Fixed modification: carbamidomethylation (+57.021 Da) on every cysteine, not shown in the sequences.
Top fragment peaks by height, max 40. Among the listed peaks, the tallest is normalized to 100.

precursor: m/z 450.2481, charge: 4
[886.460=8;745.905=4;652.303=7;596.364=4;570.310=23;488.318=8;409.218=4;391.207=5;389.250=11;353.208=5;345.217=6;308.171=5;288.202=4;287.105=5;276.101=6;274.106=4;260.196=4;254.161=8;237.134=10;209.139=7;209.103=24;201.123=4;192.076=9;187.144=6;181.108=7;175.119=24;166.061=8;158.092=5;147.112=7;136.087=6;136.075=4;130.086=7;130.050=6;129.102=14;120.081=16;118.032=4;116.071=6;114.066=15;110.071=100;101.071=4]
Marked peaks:
| m/z | ion |
|---|---|
| 175.119 | y1 |
| 288.202 | y2 |
| 389.250 | y3 |
| 488.318 | y4 |
| 886.460 | y8 |
| 570.310 | y10++ |
| 745.905 | y13++ |
| 209.103 | b2 |
| 308.171 | b3 |
| 409.218 | b4 |
| 158.092 | y1-NH3 |
| 391.207 | b4-H2O |
| 181.108 | a2 |
| 201.123 | int(VT) |
| 209.139 | int(HV-CO) |
| 237.134 | int(HV) |
| 254.161 | int(PR) |
| 652.303 | int(PRPEGD) |
| 110.071 | imm(H) |
Likeliest peptide: AHVTLHPRPEGDVTLR
Confidence: secure, 99%
Calculated monoisotopic mass: 1796.9646 Da; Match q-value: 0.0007; Order not shown by the fragments: A1-H2, L5-H6, P7-R8, P9-D12

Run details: The material is from Rattus norvegicus. Experimental condition: method: nanoLC-MS/MS, data-dependent acquisition, label-free. Cleaved with trypsin.